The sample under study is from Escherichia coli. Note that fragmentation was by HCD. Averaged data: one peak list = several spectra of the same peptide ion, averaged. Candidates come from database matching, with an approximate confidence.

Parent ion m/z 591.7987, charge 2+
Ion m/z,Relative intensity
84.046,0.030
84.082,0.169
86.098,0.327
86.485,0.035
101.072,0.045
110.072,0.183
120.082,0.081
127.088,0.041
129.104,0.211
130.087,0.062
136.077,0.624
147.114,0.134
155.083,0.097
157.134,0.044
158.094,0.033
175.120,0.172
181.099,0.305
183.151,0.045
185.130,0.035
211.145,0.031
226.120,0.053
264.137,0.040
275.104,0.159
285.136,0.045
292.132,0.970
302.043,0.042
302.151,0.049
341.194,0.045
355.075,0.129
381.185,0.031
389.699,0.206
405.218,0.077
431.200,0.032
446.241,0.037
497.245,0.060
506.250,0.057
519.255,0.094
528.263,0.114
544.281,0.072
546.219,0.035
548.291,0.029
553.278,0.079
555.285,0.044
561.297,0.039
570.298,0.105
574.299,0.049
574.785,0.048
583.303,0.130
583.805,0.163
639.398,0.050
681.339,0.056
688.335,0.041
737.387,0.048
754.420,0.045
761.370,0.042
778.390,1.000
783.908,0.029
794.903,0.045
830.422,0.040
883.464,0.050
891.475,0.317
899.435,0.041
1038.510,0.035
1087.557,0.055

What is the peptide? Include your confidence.
YQLPQSYQR
Reliability: 99%

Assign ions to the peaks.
[(175.120, "y1"), (553.278, "y4"), (681.339, "y5"), (778.390, "y6"), (389.699, "y6++"), (891.475, "y7"), (446.241, "y7++"), (292.132, "b2"), (405.218, "b3"), (158.094, "y1-NH3"), (761.370, "y6-NH3"), (381.185, "y6-NH3++"), (275.104, "b2-NH3"), (264.137, "a2"), (183.151, "internal LP-CO"), (211.145, "internal LP"), (226.120, "internal PQ"), (84.046, "imm(Q-NH3)"), (86.098, "imm(L/I)"), (101.072, "imm(Q)"), (136.077, "imm(Y)")]

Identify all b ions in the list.
b2 and b3.